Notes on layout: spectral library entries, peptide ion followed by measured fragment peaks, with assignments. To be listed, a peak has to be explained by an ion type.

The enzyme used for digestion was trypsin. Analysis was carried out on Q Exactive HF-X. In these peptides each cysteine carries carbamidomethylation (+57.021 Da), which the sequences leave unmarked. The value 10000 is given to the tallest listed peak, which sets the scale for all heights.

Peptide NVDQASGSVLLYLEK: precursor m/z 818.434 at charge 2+
1422.7480; 1465 y13,
1290.7010; 520 y12-17,
1179.6600; 1908 y11,
1108.6230; 2888 y10,
1021.5970; 1558 y9,
877.5340; 565 y7,
778.4690; 1246 y6,
665.3860; 1398 y5,
552.3020; 2903 y4,
528.2420; 561 b5,
457.2010; 479 b4,
389.2380; 1355 y3,
329.1450; 999 b3,
315.1290; 702 int. DQA,
312.1180; 426 b3-17,
276.1550; 1107 y2,
258.1440; 845 y2-18,
244.0920; 1925 int. DQ,
214.1180; 3457 b2,
200.1030; 1761 int. QA,
197.0920; 428 b2-17,
186.1230; 9004 a2,
147.1120; 2625 y1,
136.0750; 2778 immonium Y,
130.0860; 1477 y1-17,
129.1020; 10000 y1-18,
102.0550; 523 immonium E,
101.0710; 851 immonium Q
Posterior probability: 0.99

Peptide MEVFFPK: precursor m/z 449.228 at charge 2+
766.4080; 1084 y6,
637.3690; 1150 y5,
538.3020; 736 y4,
391.2330; 1500 y3,
376.1870; 510 int. EVF,
360.1540; 3922 b3,
261.0900; 1927 b2,
244.1650; 4419 y2,
233.0950; 1852 a2,
226.1540; 731 y2-18,
147.1120; 854 y1,
129.1020; 1003 y1-18,
120.0810; 10000 immonium F,
104.0530; 2928 immonium M,
102.0550; 669 immonium E
Posterior probability: 0.99